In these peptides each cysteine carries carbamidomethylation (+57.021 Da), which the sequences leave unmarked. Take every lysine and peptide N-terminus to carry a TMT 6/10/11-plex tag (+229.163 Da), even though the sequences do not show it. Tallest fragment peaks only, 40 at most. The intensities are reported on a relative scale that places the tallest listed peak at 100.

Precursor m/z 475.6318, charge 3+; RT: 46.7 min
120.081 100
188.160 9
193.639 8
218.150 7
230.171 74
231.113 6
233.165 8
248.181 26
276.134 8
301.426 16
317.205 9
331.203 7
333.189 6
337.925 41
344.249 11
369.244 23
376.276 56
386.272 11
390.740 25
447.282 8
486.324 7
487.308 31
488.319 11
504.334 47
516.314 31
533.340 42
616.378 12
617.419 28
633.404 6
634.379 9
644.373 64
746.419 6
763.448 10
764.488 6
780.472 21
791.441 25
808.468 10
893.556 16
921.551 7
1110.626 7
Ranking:
1. RFQFLQK | 0.99
Formula: C62[13C]8H111N15[15N]2O14 | Theoretical neutral mass: 1423.8705 Da | Organism: Mus musculus
Fragment assignments: F immonium at 120.081; b1++ at 193.639; whole tag at 230.171; internal FQ at 276.134; b3++ at 331.203; y1+ at 376.276; b1+ at 386.272; y2-H2O+ at 486.324; y2-NH3+ at 487.308; y2+ at 504.334; b2-NH3+ at 516.314; b2+ at 533.340; y3+ at 617.419; a3+ at 633.404; b3-NH3+ at 644.373; y4+ at 764.488; a4+ at 780.472; b4-NH3+ at 791.441; b4+ at 808.468; a5+ at 893.556; b5+ at 921.551

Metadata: Source organism: Mus musculus. Conditions of this sample: run type: fraction series; material: hippocampus; time: 12 months of age; extract: RIPA-insoluble fraction (8 M urea, 2% SDS); tmt mix: wild type and N40K transgenic; fraction: 36. The proteins underwent trypsin digestion. The instrument was Q Exactive HF, and the fragmentation method was HCD.